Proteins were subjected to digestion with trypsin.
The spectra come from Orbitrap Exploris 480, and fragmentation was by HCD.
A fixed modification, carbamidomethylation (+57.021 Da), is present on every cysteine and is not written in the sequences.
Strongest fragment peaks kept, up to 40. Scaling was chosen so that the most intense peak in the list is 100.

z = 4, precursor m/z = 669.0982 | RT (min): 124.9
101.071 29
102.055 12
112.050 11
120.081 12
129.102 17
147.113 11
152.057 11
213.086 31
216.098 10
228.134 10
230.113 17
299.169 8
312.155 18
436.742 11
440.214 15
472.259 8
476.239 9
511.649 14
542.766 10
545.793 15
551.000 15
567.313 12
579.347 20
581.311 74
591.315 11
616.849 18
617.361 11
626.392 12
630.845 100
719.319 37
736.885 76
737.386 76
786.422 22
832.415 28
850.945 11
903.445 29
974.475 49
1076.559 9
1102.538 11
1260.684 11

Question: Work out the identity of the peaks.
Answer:
ion	m/z
y(1) +K	147.113
y(4) +AEE	476.239
y(6) +NE	719.319
y(7) +L	832.415
y(8) +A	903.445
y(9) +A	974.475
y(10) +Q	1102.538
b(8)++	436.742
b(9)++ +A	472.259
b(10)++ +F	545.793
b(11)++ +A	581.311
b(12) +V	1260.684
b(12)++	630.845
b(14)++ +PD	736.885
b(15)++ +V	786.422
y(1)-H2O	129.102
y(10)-H2O++	542.766
int PD	213.086
int VQ	228.134
int VQA	299.169
int VPD	312.155
int PDVQ	440.214
imm. Q	101.071
imm. E	102.055
imm. F	120.081
b(14)++ M+1	737.386

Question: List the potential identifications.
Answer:
#1 KGEGIHHIAFAVPDVQAALNEAEEK 99%